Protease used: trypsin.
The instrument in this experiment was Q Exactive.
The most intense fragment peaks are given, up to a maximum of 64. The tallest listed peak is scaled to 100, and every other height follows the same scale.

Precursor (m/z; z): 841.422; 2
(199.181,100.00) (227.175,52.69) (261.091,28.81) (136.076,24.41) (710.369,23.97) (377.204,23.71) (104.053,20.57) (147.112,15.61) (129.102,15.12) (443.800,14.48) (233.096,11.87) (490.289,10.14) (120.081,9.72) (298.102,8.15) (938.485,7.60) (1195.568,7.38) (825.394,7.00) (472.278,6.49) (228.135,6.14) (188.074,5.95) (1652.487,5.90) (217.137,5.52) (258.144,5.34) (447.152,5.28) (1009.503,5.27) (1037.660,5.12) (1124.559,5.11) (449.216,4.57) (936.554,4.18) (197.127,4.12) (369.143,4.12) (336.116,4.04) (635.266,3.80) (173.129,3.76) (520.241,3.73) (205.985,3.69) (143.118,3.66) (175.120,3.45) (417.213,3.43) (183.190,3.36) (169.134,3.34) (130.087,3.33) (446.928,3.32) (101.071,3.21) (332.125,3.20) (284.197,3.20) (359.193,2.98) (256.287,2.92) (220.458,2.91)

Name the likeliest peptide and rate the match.
LIMEADALDGYLTEK
Posterior probability: 99%
Alternative assignments: none

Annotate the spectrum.
| m/z | ion |
|---|---|
| 104.05 | imm(M) |
| 129.10 | y1-H2O |
| 130.09 | y1-NH3 |
| 136.08 | imm(Y) |
| 147.11 | y1 |
| 199.18 | a2 |
| 227.18 | b2 |
| 233.10 | internal ME-CO |
| 258.14 | y2-H2O |
| 261.09 | internal ME |
| 332.13 | internal MEA |
| 336.12 | internal DGY |
| 359.19 | y3-H2O |
| 377.20 | y3 |
| 447.15 | internal MEAD |
| 472.28 | y4-H2O |
| 490.29 | y4 |
| 710.37 | y6 |
| 825.39 | y7 |
| 938.49 | y8 |
| 1009.50 | y9 |
| 1124.56 | y10 |
| 1195.57 | y11 |